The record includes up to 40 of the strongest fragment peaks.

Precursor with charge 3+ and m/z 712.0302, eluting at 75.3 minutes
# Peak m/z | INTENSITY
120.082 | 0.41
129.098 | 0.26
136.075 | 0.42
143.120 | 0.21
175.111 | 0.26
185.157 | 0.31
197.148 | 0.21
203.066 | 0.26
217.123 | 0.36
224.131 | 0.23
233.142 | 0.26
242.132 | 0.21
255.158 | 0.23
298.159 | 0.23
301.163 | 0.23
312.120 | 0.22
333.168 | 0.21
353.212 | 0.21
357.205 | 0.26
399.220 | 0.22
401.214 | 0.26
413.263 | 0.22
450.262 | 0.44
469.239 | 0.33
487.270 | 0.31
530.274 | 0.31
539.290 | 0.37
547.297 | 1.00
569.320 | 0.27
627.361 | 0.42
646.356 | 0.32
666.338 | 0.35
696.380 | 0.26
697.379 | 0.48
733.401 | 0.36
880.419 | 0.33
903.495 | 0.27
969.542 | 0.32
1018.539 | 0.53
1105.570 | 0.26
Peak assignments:
547.297 y5
646.356 y6 +V
733.401 y7 +S
1018.539 y10 +GLD
1105.570 y11 +S
530.274 y5-NH3
539.290 b5-NH3
696.380 b7-H2O
120.082 Imm-F
Peptide: QLVNTASDSLSGLDSVPFAGR
Confidence: 0.90
Modified residues: none | Precursor error: -0.7 ppm | Intensity explained: 30% | Backbone bonds with an ion: 5 of 20 | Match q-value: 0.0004 | Organism: Corynebacterium glutamicum | Neutral mass: 2133.069 Da

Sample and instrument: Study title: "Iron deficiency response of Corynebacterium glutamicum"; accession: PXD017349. Taxon: Corynebacterium glutamicum ATCC 13032. Peptides were produced with trypsin as the protease. Instrument used: TripleTOF 6600.